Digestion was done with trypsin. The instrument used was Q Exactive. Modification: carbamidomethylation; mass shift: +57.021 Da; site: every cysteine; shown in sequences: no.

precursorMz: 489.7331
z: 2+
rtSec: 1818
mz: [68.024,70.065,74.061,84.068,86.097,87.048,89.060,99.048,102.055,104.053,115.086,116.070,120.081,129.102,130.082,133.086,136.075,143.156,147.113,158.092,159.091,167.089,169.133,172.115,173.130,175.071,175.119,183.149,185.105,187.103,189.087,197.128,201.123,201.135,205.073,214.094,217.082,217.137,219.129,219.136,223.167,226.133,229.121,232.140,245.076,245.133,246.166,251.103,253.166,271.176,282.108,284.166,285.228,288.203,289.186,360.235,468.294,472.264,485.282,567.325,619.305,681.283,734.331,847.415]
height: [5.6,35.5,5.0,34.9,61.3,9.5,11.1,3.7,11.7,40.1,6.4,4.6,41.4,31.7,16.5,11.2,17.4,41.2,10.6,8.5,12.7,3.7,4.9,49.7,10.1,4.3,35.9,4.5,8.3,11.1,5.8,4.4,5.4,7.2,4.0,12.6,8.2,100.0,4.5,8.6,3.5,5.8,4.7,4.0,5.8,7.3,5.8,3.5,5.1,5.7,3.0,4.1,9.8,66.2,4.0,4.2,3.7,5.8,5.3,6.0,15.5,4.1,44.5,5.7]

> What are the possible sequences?
MIDESDLR, 0.98

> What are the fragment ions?
217.137 (a2+), 288.203 (y2+), 86.097 (immonium L/I), 734.331 (y6+), 104.053 (immonium M), 175.119 (y1+), 619.305 (y5+), 102.055 (immonium E), 158.092 (y1-NH3+), 217.082 (ES internal), 245.133 (b2+), 245.076 (DE internal), 189.087 (ES-CO internal), 847.415 (y7+), 271.176 (y2-NH3+)

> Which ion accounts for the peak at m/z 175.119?
The ion y1+ accounts for m/z 175.119: the last residue (R), charge 1+.

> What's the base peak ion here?
The peak at m/z 217.137 is assigned to a2+, which represents the first 2 residues (MI), charge 1+, minus CO.